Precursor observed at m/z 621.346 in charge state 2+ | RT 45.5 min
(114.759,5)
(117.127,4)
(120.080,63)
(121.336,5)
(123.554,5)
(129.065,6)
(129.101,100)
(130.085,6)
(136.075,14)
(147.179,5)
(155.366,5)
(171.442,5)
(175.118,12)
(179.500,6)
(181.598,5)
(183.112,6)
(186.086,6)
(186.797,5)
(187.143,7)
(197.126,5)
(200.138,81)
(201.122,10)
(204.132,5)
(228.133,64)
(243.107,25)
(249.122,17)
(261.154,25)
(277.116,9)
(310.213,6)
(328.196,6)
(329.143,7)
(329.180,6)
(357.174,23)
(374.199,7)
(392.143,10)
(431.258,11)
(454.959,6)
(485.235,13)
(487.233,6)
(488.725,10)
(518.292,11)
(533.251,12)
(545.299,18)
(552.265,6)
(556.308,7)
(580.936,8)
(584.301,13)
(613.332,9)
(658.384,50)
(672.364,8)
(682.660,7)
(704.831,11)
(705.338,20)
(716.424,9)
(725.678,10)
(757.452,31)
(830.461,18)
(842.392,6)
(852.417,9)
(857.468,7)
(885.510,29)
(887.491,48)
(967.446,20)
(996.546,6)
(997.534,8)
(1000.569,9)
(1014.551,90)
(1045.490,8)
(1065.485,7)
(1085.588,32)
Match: (cam)-VAEQVLNAVNK (medium)
Explained peaks: 129.101 a1, 130.085 y1-NH3, 186.086 int NA, 200.138 a2, 228.133 b2, 261.154 y2, 329.143 int AEQ, 329.180 a3, 357.174 b3, 431.258 y4, 485.235 b4, 545.299 y5, 556.308 a5, 584.301 b5, 658.384 y6, 757.452 y7, 885.510 y8, 996.546 y9-H2O, 997.534 y9-NH3, 1014.551 y9, 1085.588 y10

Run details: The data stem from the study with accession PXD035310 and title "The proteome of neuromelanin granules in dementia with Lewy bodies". The biological source of the sample is Homo sapiens. Proteins were proteolysed with trypsin. Instrument and fragmentation method: Orbitrap Fusion Lumos, HCD.